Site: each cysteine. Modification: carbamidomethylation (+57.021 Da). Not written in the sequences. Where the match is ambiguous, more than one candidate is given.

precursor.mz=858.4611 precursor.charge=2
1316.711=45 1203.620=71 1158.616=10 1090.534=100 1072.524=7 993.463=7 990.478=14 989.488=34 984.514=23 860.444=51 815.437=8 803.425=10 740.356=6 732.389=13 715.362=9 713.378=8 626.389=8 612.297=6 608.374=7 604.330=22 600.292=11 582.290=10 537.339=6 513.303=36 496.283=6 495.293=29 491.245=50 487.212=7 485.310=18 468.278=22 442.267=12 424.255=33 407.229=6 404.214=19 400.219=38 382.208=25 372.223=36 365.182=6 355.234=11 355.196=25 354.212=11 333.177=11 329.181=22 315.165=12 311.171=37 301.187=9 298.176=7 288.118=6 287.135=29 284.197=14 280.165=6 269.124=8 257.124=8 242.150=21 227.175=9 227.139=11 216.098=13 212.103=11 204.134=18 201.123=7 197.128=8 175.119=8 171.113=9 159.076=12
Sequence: ASAGLLITEGAQISAEGK - 0.99
Error: -1.4 ppm
Intensity explained: 76%
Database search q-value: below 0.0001
Organism: Ruegeria pomeroyi
Interpreted peaks:
  204.134 y2
  333.177 y3
  404.214 y4
  491.245 y5
  604.330 y6
  732.389 y7
  803.425 y8
  860.444 y9
  989.488 y10
  1090.534 y11
  1203.620 y12
  1316.711 y13
  159.076 b2
  287.135 b4
  400.219 b5
  513.303 b6
  626.389 b7
  315.165 y3-H2O
  715.362 y7-NH3
  1072.524 y11-H2O
  212.103 b3-H2O
  269.124 b4-H2O
  382.208 b5-H2O
  495.293 b6-H2O
  608.374 b7-H2O
  372.223 a5
  485.310 a6
  171.113 internal GL
  201.123 internal IS
  216.098 internal SAG
  227.175 internal LL
  242.150 internal QI
  257.124 internal GAQ
  284.197 internal GLL
  288.118 internal TEG
  311.171 internal QIS-H2O
  329.181 internal QIS
  355.234 internal AGLL

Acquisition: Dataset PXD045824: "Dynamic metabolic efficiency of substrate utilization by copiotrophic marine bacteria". Species listed for the study: Alteromonas macleodii and Ruegeria pomeroyi DSS-3. Protein extracts, tryptic digest; trap and C18 Reprosil-Gold nanoLC column, 190 min formic acid/acetonitrile gradient; Orbitrap Fusion, orbitrap MS1 at 240000 resolution, data-dependent ion-trap MS/MS, label-free. The sample: strain: DSS-3; material: cells; medium: acetate. Digestion: trypsin. Source instrument: Orbitrap Fusion.